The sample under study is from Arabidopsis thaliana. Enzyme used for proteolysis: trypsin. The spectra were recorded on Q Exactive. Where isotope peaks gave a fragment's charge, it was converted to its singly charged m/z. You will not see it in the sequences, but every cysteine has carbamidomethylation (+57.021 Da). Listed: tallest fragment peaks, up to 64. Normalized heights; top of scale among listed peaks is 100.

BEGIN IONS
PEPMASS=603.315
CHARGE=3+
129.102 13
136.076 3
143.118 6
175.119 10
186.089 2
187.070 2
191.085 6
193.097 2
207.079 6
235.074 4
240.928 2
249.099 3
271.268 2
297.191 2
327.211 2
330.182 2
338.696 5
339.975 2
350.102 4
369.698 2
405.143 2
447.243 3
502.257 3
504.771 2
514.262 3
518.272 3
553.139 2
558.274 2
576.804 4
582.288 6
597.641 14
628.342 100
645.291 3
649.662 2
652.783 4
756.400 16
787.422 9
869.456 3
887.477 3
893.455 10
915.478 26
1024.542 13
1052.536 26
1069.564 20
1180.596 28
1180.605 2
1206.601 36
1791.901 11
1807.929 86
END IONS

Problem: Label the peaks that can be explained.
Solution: 175.119 y1, 628.342 y5, 756.400 y6, 893.455 y7, 1206.601 y10, 327.211 b3, 330.182 b6^2+, 787.422 b7, 915.478 b8, 1052.536 b9, 1180.596 b10, 514.262 y4-NH3, 369.698 y6-H2O^2+, 502.257 y8-H2O^2+, 582.288 b10-NH3^2+, 143.118 a2, 1024.542 a9, 597.641 parent-NH3^3+, 1807.929 parent, 186.089 int. QG

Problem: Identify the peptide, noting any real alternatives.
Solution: {"AVRFQGQQHQPEQVR": "99%"}